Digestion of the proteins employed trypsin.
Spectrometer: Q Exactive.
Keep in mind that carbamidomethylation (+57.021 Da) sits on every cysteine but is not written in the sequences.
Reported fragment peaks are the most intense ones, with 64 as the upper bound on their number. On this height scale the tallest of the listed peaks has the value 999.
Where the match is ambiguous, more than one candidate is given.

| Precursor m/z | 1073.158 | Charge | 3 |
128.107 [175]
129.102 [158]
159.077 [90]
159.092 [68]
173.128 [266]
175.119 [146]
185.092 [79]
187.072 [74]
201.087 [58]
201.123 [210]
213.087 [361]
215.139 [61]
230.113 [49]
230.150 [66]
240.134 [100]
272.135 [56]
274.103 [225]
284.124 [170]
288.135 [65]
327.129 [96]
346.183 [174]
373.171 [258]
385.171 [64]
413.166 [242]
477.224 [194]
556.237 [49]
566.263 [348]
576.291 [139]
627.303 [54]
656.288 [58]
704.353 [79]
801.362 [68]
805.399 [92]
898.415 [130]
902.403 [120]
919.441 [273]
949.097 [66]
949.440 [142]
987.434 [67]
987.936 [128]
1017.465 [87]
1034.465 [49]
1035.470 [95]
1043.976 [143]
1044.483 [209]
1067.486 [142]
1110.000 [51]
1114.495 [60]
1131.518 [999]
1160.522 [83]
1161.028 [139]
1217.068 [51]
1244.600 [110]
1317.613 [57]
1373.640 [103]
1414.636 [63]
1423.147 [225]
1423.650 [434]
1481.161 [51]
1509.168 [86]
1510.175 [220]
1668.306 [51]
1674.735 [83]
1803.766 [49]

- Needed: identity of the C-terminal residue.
  The residue is arginine (R).

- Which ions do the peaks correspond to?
  m/z 175.12: y1 +R
m/z 346.18: y3 +GN
m/z 477.22: y4 +M
m/z 576.29: y5 +V
m/z 704.35: y6 +Q
m/z 805.40: y7 +T
m/z 919.44: y8 +N
m/z 1034.47: y9 +D
m/z 1131.52: y10 +P
m/z 566.26: y10 2+
m/z 1244.60: y11 +L
m/z 1373.64: y12 +E
m/z 1674.74: y15 +GED
m/z 1803.77: y16 +E
m/z 902.40: y16 2+
m/z 1110.00: y19 2+ +WTK
m/z 1160.52: y20 2+ +T
m/z 1217.07: y21 2+ +I
m/z 1423.15: y25 2+
m/z 1509.17: y27 2+ +GD
m/z 201.12: b2 +VT
m/z 373.17: b4 +GD
m/z 656.29: b7 +PDA
m/z 898.42: b9 +EI
m/z 987.43: b18 2+
m/z 1043.98: b19 2+ +L
m/z 272.14: y2-NH3
m/z 1114.50: y10-NH3
m/z 1414.64: y25-NH3 2+
m/z 240.13: b3-H2O
m/z 1035.47: b19-NH3 2+
m/z 173.13: a2
m/z 230.15: a3
m/z 1067.49: precursor-NH3 3+
m/z 159.08: TG internal
m/z 185.09: DP-CO internal
m/z 187.07: DA internal
m/z 201.09: AE internal
m/z 213.09: DP internal
m/z 215.14: IT internal
m/z 230.11: TQ internal
m/z 274.10: TGD internal
m/z 284.12: PDA internal
m/z 288.14: TW internal
m/z 327.13: PDN internal
m/z 413.17: PDAE internal
m/z 556.24: PDNTQ internal
m/z 159.09: imm(W)
m/z 987.94: b18 2+ isotope
m/z 1044.48: b19 2+ isotope
m/z 1161.03: y20 2+ isotope
m/z 1423.65: y25 2+ isotope

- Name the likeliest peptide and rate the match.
  VTGDPDAEITWTKEGEDELPDNTQVMGNR
Probability: 0.99

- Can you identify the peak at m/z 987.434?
  The m/z 987.434 peak is b18 2+, meaning the first 18 residues (VTGDPDAEITWTKEGEDE), charge 2+.

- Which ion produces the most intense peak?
  At m/z 1131.518 the ion is y10, which denotes the last 10 residues (PDNTQVMGNR), charge 1+.